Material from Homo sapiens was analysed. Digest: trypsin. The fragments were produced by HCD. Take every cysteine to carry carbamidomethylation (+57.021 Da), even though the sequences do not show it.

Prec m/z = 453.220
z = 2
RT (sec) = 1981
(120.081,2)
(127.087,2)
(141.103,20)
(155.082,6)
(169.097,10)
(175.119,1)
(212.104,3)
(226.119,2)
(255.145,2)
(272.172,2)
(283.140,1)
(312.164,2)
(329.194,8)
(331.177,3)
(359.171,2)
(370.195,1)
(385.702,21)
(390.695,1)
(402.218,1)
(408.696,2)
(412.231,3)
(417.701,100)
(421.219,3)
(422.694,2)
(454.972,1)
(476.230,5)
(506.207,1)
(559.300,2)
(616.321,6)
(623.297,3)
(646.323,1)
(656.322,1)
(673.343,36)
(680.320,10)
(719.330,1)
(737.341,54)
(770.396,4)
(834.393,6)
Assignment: APGGFM[Oxidation]GPR (prob. 0.99)
Modified residues: oxidation on M6
Backbone bonds with an ion: 8 of 8
From protein: Connector enhancer of kinase suppressor of ras 1 (CNKSR1, Q969H4)
Residues: 415-423
Taxon: Homo sapiens
Neutral mass: 904.425 Da
Matched peaks: imm. F = 120.081 | int(PG-CO) = 127.087 | a2 = 141.103 | int(PG) = 155.082 | b2 = 169.097 | y1 = 175.119 | int(PGG) = 212.104 | b3 = 226.119 | y2-NH3 = 255.145 | y2 = 272.172 | b4 = 283.140 | y3-NH3 = 312.164 | y3 = 329.194 | int(PGGF) = 359.171 | y8-CH4SO 2+ = 385.702 | y4-CH4SO = 412.231 | y8 2+ = 417.701 | p-CH4SO 2+ = 421.219 | y4 = 476.230 | int(PGGFM[Oxidation]) = 506.207 | y5-CH4SO = 559.300 | y6-CH4SO = 616.321 | y5 = 623.297 | y7-CH4SO = 673.343 | y6 = 680.320 | y7 = 737.341 | y8-CH4SO = 770.396 | y8 = 834.393